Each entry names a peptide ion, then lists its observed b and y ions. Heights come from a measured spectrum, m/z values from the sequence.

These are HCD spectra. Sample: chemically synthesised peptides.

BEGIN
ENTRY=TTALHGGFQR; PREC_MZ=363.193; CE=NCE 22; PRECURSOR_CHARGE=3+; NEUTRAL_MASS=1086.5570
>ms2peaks
175.119(2) y1;203.103(13) b2
303.178(2) y2;351.178(64) y6 2+
407.720(17) y7 2+;443.238(100) y8 2+
450.246(2) y3;493.762(84) y9 2+
507.267(6) y4;564.289(34) y5
701.348(12) y6
END

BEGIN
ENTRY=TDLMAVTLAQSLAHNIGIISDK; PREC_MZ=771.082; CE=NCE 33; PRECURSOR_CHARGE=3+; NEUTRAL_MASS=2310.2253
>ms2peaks
147.113(13) y1;175.090(4) y3 2+
217.082(74) b2;262.140(14) y2
330.166(100) b3;349.172(45) y3
461.206(12) b4;462.256(36) y4
532.244(18) b5;575.340(6) y5
590.838(3) y11 2+;631.312(6) b6
632.361(24) y6;634.354(8) y12 2+
698.383(17) y13 2+;733.902(50) y14 2+
745.445(15) y7;790.444(35) y15 2+
840.968(94) y16 2+;859.488(18) y8
890.502(71) y17 2+;926.020(80) y18 2+
991.541(48) y19 2+;996.547(35) y9
1048.083(13) y20 2+;1067.584(30) y10
1180.668(11) y11;1267.700(28) y12
1395.759(12) y13;1466.796(12) y14
1579.880(4) y15;1680.928(3) y16
END

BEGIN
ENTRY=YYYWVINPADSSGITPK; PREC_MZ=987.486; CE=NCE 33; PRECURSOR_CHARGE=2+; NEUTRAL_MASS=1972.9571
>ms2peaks
147.113(6) y1;244.166(27) y2
327.134(90) b2;345.213(30) y3
490.197(50) b3;515.319(12) y5
602.351(3) y6;676.277(19) b4
689.383(22) y7;775.345(14) b5
804.410(13) y8;875.447(4) y9
888.429(3) b6;972.500(100) y10
1086.543(61) y11;1199.627(55) y12
1298.695(27) y13;1484.774(7) y14
END

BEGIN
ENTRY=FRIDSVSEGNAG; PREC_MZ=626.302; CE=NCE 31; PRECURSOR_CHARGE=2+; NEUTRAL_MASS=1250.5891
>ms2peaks
147.076(28) y2;261.119(4) y3
304.177(11) b2;318.141(5) y4
403.214(4) b7 2+;417.261(4) b3
447.183(2) y5;467.735(5) b8 2+
496.246(7) b9 2+;532.288(36) b4
534.215(3) y6;553.267(5) b10 2+
588.786(66) b11 2+;619.320(44) b5
718.388(100) b6;805.420(59) b7
934.463(67) b8;991.484(80) b9
1105.527(58) b10
END

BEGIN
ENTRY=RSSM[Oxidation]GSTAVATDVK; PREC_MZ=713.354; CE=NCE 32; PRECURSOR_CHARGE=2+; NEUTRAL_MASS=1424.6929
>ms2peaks
147.113(69) y1;246.181(100) y2
361.208(15) y3;397.677(21) b8 2+
447.211(25) b9 2+;462.256(16) y4
482.729(10) b10 2+;533.293(14) y5
632.361(5) y6;723.309(6) b7
794.346(26) b8;893.415(23) b9
964.452(15) b10;1065.499(5) b11
1180.526(90) b12;1279.595(22) b13
END